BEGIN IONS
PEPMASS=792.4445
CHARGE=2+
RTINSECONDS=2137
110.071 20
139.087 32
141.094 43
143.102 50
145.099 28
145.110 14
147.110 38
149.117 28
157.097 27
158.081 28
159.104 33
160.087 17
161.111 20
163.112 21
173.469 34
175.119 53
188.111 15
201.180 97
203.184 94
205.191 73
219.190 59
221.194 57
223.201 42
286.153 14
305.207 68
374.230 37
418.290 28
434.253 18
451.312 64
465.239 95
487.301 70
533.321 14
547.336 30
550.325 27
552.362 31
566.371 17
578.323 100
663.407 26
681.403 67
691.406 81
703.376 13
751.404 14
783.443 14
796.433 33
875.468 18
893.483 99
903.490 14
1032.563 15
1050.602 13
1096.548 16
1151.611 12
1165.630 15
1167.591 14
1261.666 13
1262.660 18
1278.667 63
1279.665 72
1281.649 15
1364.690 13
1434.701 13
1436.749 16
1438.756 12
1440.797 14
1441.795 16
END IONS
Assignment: (itraq8)-C(cam)IIPN(deam)ETK(itraq8)
Reliability: weak
Next best: (itraq8)-C(cam)LIPN(deam)ETK(itraq8), weak
Neutral mass: 1582.874 Da
Peak identities, assuming the first: 451.312 y(1), 552.362 y(2), 681.403 y(3), 796.433 y(4), 893.483 y(5), 465.239 b(1), 578.323 b(2), 691.406 b(3), 903.490 b(5), 875.468 y(5)-H2O, 550.325 a(2), 663.407 a(3), 783.443 precursor-H2O++

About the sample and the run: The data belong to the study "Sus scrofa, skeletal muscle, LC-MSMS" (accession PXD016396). Material from Sus scrofa domesticus was analysed. Recorded for this sample: run type: fraction series; strain: Duroc x Landrace x Large White crossbred; material: longissimus dorsi skeletal muscle; multiplexed diets: control (1.31% lysine), lysine deficiency (0.83% lysine), lysine rescue, pooled reference; fraction: 8. Digest: trypsin. Precursors were fragmented using HCD; instrument: Orbitrap Fusion.